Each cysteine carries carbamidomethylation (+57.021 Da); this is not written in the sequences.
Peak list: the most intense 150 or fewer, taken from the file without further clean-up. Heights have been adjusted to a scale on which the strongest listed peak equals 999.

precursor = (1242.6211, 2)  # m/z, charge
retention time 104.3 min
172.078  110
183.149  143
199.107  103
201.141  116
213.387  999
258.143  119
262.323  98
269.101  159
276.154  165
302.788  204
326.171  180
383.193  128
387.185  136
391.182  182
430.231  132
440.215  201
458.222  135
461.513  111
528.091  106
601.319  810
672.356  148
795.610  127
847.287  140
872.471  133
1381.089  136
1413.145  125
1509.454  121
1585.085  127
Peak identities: y2-H2O at 258.14; y2 at 276.15; int(PID) at 326.17; b4 at 387.19; y3 at 391.18; a5 at 430.23; b5-H2O at 440.22; b5 at 458.22; y5 at 601.32; y6 at 672.36; y8 at 872.47
Top hit: GSEIALVGLIDAENDDSLAPIDEK 0.90
PTMs: none
Chemical formula: C106H174N26O42
Monoisotopic mass: 2483.2279 Da
Bonds covered: 7 of 23
Organism: Saccharomyces cerevisiae
Order taken from the database: G1-I4, L6-D16, S17-L18, P20-I21, E23-K24

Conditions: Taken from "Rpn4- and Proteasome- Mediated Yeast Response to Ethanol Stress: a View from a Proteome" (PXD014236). Sample origin: Saccharomyces cerevisiae. Baker's yeast strains (wild type, RPN4 deletion, and reduced-proteasome PRE1 promoter mutant) were exposed briefly to ethanol. The proteomes were compared to see how the ubiquitin-proteasome system and Rpn4 shape the ethanol stress response. Sample conditions: medium: YPD. The protease used was trypsin. MS/MS acquired on Q Exactive HF.